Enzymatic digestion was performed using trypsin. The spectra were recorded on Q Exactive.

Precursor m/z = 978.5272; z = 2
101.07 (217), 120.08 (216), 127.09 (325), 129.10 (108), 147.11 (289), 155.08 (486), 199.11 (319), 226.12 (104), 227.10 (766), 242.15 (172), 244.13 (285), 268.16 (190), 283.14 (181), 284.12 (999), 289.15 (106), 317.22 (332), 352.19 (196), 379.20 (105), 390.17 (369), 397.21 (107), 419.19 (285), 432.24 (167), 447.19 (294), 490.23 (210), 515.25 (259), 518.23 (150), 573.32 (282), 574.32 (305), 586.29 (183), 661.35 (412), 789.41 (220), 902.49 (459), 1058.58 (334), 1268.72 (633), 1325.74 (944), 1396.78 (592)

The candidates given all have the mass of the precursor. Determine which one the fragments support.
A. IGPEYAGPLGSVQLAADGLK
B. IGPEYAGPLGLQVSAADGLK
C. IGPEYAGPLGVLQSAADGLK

IGPEYAGPLGVLQSAADGLK, labeled C.

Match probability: 0.99
Peak labels: y1 = 147.11; y3 = 317.22; y4 = 432.24; y6 = 574.32; y7 = 661.35; y8 = 789.41; y9 = 902.49; y11 = 1058.58; y13 = 1268.72; y14 = 1325.74; y15 = 1396.78; b3 = 268.16; b4 = 397.21; y1-H2O = 129.10; b4-H2O = 379.20; internal GP-CO = 127.09; internal GP = 155.08; internal PE-CO = 199.11; internal AGP = 226.12; internal PE = 227.10; internal LQ = 242.15; internal GPE = 284.12; internal PEY = 390.17; internal GPEY = 447.19; internal PEYAG = 518.23; Imm-Q = 101.07